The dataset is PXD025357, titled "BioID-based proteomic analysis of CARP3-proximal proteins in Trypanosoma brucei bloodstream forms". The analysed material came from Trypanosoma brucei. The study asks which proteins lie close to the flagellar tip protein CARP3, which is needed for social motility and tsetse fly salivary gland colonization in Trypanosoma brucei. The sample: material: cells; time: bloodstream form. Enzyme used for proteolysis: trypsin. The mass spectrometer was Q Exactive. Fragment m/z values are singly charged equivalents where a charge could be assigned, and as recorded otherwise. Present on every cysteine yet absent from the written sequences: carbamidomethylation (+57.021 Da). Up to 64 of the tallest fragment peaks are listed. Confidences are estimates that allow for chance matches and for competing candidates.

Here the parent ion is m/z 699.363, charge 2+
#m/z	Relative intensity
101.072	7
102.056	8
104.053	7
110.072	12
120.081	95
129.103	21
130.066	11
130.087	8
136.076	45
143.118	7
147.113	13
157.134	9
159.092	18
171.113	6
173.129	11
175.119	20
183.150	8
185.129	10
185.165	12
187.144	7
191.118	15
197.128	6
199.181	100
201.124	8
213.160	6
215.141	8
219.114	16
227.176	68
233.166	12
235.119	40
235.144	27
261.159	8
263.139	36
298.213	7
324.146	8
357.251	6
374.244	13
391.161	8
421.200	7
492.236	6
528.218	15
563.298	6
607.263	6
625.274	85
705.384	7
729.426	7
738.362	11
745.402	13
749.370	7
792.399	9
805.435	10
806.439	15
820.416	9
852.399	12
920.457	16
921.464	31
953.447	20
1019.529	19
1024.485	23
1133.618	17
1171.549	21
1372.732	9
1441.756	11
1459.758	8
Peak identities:
110.072 → H immonium
120.081 → F immonium
159.092 → W immonium
191.118 → int(FA-CO)
199.181 → a(2)
219.114 → int(FA)
227.176 → b(2)
233.166 → int(LF-CO)
235.119 → int(PH)
261.159 → int(LF)
324.146 → int(HW)
374.244 → b(3)
391.161 → y(3)
421.200 → int(PHW)
492.236 → int(PHWA)
528.218 → y(4)
607.263 → y(5)-H2O
625.274 → y(5)
738.362 → y(6)
852.399 → y(7)
953.447 → y(8)
1024.485 → y(9)
1171.549 → y(10)
Likeliest peptide: LLFATNLPHWAD, probability 65%; else LIFATNLPHWAD, probability 35%
Observed mass: 1396.711 Da